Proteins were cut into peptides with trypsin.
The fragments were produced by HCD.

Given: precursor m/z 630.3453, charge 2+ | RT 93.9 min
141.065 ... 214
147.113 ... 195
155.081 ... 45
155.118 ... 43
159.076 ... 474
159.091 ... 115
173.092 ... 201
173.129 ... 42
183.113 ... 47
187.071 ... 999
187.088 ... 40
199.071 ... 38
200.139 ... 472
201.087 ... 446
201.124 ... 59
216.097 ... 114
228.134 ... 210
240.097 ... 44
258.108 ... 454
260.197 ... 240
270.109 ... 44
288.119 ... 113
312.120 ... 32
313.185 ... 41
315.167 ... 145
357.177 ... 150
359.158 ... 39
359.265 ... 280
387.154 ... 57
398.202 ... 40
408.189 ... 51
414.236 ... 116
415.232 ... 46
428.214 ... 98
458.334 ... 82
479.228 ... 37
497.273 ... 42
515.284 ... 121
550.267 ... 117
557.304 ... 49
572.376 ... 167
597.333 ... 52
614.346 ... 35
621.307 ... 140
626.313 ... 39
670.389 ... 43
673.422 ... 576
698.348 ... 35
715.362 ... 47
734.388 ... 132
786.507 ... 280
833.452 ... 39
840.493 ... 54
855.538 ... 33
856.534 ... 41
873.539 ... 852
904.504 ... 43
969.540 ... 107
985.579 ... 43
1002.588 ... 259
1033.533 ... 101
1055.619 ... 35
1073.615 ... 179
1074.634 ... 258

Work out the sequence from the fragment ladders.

Precursor: m/z 630.3453; charge: 2+; neutral mass: 1258.676 Da.

Beginning at water plus a proton (19.018), read the y ions from the C-terminus:
y1 147.113: +128.095 = K
y2 260.197: +113.084 = L/I
y3 359.265: +99.068 = V
y4 458.334: +99.069 = V
y5 572.376: +114.042 = N
y6 673.422: +101.046 = T
y7 786.507: +113.085 = L/I
y8 873.539: +87.032 = S
y9 1002.588: +129.049 = E
y10 1073.615: +71.027 = A
MH+ - last y ion: 186.07 = perhaps W, or A + D, or E + G (order unknown)

b ions, from the N-terminus, starting at a proton (1.007):
b? 187.071: +186.064 = perhaps W, or A + D, or E + G (order unknown)
b? 258.108: +71.037 = A
b? 387.154: +129.046 = E

These singly charged ions give only part of the sequence: [186.064 Da]AESLTNVVLK. I and L are not distinguished.

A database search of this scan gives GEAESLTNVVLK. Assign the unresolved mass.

186.064 = GE (calculated 186.064)
Whole peptide: calculated 1258.677 Da, measured 1258.676.

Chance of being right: 99%
Peak assignments:
147.113 y(1)
260.197 y(2)
359.265 y(3)
458.334 y(4)
572.376 y(5)
673.422 y(6)
786.507 y(7)
873.539 y(8)
1002.588 y(9)
1073.615 y(10)
187.071 b(2)
258.108 b(3)
387.154 b(4)
855.538 y(8)-H2O
1055.619 y(10)-H2O
240.097 b(3)-H2O
159.076 a(2)
359.158 a(4)
173.092 EA-CO internal
173.129 SL-CO internal
183.113 SL-H2O internal
201.087 EA internal
201.124 SL internal
216.097 TN internal
270.109 AES-H2O internal
288.119 AES internal
313.185 NVV internal
315.167 TNV internal
414.236 TNVV internal
Further peaks fit a co-eluting peptide: NIEAVLAAANM[Oxidation]K/2 at m/z 630.84, with b(2) 228.134, b(3) 357.177, y(3) 408.189, b(4) 428.214, y(4) 479.228, y(5) 550.267, y(7) 734.388, y(8) 833.452, y(10) 1033.533